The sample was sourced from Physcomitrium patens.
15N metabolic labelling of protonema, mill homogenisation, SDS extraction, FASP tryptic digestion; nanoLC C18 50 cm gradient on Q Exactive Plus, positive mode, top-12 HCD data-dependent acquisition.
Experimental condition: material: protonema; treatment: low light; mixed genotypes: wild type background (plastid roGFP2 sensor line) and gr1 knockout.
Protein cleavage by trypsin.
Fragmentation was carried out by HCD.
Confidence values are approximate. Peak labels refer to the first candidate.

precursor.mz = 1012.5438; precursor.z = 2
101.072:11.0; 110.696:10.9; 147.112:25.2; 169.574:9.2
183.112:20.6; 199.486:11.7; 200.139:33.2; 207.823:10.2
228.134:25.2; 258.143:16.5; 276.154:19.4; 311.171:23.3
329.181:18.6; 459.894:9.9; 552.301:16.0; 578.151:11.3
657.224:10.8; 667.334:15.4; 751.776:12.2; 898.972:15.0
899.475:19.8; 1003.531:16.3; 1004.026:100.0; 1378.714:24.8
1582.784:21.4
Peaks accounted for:
y1 +K 147.112
y2 +E 276.154
y4 +YI 552.301
y5 +D 667.334
y11 1378.714
y15^2+ 898.972
b2 +QV 228.134
b3 +T 329.181
y2-18 258.143
b3-18 311.171
a1 101.072
a2 200.139
precursor-18^2+ 1003.531
precursor-17^2+ 1004.026
y15^2+ 13C 899.475
Candidate sequences:
#1 QVTLGFVDLLRDDYIEK | 99%
Modifications: none; Molecular formula: C92H146N22O29; Calculated mass: 2023.0626 Da; Matched intensity: 75%; Bond coverage: 7 of 16; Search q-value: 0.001; Organism: Physcomitrium patens